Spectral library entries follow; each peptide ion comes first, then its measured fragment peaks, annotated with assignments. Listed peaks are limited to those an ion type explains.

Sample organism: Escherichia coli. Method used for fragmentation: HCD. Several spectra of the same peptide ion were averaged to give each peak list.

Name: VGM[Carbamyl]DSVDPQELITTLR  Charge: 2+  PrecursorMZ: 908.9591
101.072 10 imm(Q)
129.102 24 a2
175.119 28 y1
490.299 26 y4
535.815 9 y9 2+
603.382 10 y5
716.464 12 y6
1070.622 100 y9
1185.647 65 y10
1284.719 14 y11
1371.738 12 y12
ID confidence: 0.99